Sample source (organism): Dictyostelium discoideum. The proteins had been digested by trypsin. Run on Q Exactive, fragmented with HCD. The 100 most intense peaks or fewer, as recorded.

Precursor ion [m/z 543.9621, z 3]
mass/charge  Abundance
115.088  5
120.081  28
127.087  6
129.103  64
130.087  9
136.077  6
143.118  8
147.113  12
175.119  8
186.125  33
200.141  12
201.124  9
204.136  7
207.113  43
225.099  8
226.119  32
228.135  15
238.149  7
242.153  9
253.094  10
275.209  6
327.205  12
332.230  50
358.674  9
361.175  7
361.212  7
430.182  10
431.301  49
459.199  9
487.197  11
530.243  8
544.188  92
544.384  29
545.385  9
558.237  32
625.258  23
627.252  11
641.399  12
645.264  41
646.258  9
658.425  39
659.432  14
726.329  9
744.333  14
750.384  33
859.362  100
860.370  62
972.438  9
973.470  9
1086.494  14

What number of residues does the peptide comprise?
It has 15 residues.

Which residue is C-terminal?
Lysine, written K.

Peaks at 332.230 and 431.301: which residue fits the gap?
The spacing comes out at 99.071. That corresponds to valine (V), residue mass 99.068.

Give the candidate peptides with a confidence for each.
{"SFDHASVDINLVGKK": "99%"}

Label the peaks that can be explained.
| m/z | ion |
|---|---|
| 120.081 | immonium F |
| 129.103 | y1-H2O |
| 130.087 | y1-NH3 |
| 147.113 | y1 |
| 186.125 | internal GK |
| 200.141 | internal IN-CO |
| 207.113 | a2 |
| 225.099 | internal DH-CO |
| 228.135 | internal IN |
| 253.094 | internal DH |
| 275.209 | y2 |
| 327.205 | internal NLV |
| 332.230 | y3 |
| 430.182 | b8 2+ |
| 431.301 | y4 |
| 459.199 | a4 |
| 487.197 | b4 |
| 558.237 | b5 |
| 627.252 | b6-H2O |
| 641.399 | y6-NH3 |
| 645.264 | b6 |
| 658.425 | y6 |
| 659.432 | y6 M+1 |
| 726.329 | b7-H2O |
| 744.333 | b7 |
| 859.362 | b8 |
| 860.370 | b8 M+1 |
| 972.438 | b9 |
| 1086.494 | b10 |

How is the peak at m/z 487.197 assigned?
mz=487.197; ion=b4; description=the first 4 residues (SFDH), charge 1+